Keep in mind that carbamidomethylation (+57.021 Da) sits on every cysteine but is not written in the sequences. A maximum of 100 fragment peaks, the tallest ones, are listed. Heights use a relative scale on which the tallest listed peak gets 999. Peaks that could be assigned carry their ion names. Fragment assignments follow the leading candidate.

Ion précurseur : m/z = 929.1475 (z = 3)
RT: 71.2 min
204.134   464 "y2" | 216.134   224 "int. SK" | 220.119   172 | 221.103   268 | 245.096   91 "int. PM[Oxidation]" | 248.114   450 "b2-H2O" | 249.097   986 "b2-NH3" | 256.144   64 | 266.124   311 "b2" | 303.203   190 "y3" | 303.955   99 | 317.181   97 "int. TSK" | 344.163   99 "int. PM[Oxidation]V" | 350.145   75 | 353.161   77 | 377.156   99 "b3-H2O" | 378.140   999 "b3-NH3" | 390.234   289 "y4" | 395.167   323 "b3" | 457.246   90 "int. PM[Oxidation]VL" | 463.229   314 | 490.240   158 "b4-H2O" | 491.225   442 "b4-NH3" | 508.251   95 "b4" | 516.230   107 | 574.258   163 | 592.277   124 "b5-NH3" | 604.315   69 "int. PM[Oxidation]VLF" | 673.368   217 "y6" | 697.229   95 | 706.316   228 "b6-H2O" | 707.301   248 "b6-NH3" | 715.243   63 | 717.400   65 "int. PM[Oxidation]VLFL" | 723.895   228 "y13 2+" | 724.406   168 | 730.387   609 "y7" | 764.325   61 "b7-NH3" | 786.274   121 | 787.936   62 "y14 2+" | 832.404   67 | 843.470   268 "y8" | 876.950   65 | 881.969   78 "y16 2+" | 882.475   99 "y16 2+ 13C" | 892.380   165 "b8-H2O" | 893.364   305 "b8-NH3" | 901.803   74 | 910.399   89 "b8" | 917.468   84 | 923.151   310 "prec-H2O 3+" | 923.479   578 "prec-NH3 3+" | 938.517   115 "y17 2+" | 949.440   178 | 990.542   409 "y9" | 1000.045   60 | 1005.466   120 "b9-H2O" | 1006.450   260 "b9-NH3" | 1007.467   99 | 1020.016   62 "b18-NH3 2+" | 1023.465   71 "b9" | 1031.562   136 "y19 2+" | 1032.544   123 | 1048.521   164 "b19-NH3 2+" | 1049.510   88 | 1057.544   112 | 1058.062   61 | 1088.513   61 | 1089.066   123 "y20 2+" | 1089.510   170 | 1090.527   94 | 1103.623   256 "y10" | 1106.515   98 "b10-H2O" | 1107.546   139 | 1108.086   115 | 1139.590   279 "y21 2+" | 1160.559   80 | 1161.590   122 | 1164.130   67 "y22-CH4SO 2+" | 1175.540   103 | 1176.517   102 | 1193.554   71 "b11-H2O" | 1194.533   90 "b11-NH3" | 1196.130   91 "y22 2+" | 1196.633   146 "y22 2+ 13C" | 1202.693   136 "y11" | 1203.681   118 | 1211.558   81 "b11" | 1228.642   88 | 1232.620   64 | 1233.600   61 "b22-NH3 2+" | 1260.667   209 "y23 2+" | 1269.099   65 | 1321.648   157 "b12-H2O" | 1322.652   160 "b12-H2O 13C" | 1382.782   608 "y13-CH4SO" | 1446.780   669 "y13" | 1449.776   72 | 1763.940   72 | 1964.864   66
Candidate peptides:
#1 QHEITDGEITSKPM[Oxidation]VLFLGPWSVGK - 0.99
Formula: C126H197N31O38S | Monoisotopic mass: 2784.4157 Da | Precursor error: +1.8 ppm | Bonds covered: 18 of 24 | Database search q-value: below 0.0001 | Measured neutral mass: 2784.421 Da

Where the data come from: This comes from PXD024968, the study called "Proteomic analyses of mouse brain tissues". Sampled organism(s): Mus musculus. Proteins were proteolysed with trypsin. Spectra from Q Exactive HF, fragmentation method HCD.